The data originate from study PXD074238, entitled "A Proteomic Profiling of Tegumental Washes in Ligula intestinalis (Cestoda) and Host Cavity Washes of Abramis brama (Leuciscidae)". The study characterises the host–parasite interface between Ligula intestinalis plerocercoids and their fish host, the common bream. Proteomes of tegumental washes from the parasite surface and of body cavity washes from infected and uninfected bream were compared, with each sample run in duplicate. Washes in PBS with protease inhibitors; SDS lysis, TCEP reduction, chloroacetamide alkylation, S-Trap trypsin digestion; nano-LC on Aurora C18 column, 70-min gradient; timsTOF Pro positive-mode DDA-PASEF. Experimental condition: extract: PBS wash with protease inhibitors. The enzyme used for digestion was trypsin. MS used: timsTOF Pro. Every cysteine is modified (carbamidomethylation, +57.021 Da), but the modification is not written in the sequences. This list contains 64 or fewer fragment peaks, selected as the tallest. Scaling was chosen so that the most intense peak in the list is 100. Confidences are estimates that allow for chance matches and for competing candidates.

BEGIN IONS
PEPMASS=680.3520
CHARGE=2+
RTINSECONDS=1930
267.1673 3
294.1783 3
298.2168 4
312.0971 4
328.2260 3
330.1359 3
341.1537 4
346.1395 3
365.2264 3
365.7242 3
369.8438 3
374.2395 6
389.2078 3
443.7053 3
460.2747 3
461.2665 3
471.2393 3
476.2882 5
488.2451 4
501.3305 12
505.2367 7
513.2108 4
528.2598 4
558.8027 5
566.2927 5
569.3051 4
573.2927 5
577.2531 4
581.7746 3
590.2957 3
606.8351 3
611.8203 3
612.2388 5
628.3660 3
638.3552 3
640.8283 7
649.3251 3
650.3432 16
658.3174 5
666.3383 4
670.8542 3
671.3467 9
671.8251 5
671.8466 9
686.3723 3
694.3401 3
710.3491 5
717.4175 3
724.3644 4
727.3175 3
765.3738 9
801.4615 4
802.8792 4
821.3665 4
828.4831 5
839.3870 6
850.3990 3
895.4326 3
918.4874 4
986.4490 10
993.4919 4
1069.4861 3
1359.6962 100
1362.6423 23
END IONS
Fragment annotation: 374.24 -> y3; 488.25 -> y8-H2O++; 611.82 -> y10++; 650.34 -> y5; 671.35 -> prec-H2O++; 671.83 -> prec-NH3++; 671.85 -> prec-H2O++ isotope; 710.35 -> b6; 765.37 -> y6; 986.45 -> b8; 993.49 -> y8; 1359.70 -> prec
Best match: HKTDLN(+0.98)FENLK
Confidence: secure
Lower-ranked matches: -
Modified residues: deamidation on N6 | Theoretical neutral mass: 1358.6830 Da | Measured neutral mass: 1358.689 Da | Order not shown by the fragments: K2-T3, D4-L5, F7-E8, N9-K11